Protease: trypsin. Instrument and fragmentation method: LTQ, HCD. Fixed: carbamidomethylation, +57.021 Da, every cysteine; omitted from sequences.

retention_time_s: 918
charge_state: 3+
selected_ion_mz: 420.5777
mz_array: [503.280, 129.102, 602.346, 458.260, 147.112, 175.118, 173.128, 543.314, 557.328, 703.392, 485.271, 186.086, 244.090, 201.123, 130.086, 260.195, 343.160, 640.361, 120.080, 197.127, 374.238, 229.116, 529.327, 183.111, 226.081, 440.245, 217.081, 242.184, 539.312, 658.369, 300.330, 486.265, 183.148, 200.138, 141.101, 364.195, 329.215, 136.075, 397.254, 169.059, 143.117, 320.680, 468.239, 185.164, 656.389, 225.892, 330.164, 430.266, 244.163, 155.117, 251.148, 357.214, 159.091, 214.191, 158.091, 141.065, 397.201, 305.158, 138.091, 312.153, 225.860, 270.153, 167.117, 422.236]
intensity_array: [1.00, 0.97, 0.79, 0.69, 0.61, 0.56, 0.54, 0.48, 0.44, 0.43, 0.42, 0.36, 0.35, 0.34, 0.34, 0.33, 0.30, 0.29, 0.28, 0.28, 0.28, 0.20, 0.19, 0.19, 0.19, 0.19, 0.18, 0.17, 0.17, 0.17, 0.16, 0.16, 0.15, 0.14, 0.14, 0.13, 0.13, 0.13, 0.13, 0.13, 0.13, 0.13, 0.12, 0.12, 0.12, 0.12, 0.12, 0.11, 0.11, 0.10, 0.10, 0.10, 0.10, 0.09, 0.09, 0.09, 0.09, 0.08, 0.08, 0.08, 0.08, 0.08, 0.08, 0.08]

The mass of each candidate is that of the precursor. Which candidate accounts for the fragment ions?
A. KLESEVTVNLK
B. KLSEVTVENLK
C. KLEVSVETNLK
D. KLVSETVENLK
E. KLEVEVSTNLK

Candidate B. In terms of matched b and y ions, the counts are 5 for A, 11 for B, 7 for C, 9 for D and 4 for E.

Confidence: 99%
Ions assigned: 129.102: y1-H2O; 130.086: y1-NH3; 147.112: y1; 173.128: internal LS-CO; 183.111: internal LS-H2O; 201.123: internal LS; 214.191: a2; 217.081: internal SE; 226.081: internal EN-H2O; 229.116: internal EV; 242.184: b2; 244.090: internal EN; 260.195: y2; 312.153: internal LSE-H2O; 320.680: b6-H2O^2; 329.215: b3; 330.164: internal LSE; 343.160: internal VEN; 357.214: y3-NH3; 374.238: y3; 430.266: a4; 440.245: b4-H2O; 458.260: b4; 485.271: y4-H2O; 503.280: y4; 529.327: a5; 539.312: b5-H2O; 557.328: b5; 602.346: y5; 640.361: b6-H2O; 658.369: b6; 703.392: y6